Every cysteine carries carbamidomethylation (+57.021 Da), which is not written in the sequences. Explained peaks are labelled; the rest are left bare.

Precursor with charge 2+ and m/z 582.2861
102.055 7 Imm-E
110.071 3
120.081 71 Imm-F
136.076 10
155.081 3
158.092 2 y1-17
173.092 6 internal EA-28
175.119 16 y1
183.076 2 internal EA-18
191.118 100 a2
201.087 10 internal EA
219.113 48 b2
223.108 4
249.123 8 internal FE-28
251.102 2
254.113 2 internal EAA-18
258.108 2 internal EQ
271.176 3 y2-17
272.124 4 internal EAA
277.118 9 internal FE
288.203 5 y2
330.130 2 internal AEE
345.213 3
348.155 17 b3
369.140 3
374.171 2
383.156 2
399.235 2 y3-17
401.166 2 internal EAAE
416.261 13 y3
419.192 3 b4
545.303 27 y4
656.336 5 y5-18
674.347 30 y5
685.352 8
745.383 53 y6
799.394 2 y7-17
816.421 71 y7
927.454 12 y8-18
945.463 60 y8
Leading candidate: AFEAAEEQLR (0.99)
Elemental formula: C50H78N14O18; Theoretical neutral mass: 1162.5619 Da; Protein match: Beta-ureidopropionase (UPB1, Q9UBR1); Residues: 58-67; Organism: Homo sapiens; Observed mass: 1162.558 Da; Order taken from the database: A1-F2

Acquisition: Sample organism: Homo sapiens. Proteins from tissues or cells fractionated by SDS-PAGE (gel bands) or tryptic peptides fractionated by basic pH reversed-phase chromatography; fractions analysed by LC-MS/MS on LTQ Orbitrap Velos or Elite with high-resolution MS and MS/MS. Sample conditions: clinical group: histologically normal; time: adult; material: liver; extract: basic reversed-phase peptide fractionation; method: basic reversed-phase fractionation, LTQ Orbitrap Velos; fraction: 11. Fragmentation was done with HCD.